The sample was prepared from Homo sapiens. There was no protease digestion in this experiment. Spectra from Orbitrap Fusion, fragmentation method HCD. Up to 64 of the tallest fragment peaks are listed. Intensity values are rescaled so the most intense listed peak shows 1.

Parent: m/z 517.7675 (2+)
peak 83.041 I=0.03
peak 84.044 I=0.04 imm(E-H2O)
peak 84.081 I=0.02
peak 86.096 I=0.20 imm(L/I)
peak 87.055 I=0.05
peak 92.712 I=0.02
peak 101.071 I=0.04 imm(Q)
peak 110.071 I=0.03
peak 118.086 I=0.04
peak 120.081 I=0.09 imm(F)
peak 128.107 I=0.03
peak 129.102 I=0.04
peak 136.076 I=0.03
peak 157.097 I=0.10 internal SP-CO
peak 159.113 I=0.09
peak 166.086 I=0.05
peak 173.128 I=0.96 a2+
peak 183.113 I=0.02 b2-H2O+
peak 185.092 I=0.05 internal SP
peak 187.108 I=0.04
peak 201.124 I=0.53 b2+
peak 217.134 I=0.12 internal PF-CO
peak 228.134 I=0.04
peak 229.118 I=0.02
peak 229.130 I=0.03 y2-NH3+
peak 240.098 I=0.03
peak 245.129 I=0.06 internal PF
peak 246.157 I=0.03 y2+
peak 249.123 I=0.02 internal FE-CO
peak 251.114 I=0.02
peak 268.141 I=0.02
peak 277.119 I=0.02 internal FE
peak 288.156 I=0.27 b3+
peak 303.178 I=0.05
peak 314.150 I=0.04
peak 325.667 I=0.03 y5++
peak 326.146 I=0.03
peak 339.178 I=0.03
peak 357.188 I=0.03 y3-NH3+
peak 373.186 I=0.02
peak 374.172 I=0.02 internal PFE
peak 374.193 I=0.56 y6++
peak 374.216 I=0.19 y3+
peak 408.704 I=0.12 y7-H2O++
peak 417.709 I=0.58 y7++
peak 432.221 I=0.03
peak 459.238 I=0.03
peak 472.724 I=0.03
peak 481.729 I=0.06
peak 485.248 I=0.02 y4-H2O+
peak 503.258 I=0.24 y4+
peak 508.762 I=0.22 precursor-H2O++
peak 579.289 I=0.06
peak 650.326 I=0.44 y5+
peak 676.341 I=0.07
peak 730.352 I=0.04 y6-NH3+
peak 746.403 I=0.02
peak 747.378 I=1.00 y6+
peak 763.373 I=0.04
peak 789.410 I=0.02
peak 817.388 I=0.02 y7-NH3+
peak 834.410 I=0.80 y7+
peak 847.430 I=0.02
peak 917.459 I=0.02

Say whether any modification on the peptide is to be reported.
No.

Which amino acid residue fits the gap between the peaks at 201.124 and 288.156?
The residue matching the gap of 87.032 is serine (S), residue mass 87.032.

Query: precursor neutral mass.
The m/z less the proton mass (1.00728), all multiplied by 2, is 1033.520 Da.

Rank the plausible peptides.
1. SLSPFEQRA [0.99]

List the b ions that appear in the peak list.
b2 and b3.

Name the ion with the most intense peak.
The m/z 747.378 peak is y6+, meaning the last 6 residues (PFEQRA), charge 1+.

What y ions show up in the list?
y2, y3, y4, y5, y6 and y7.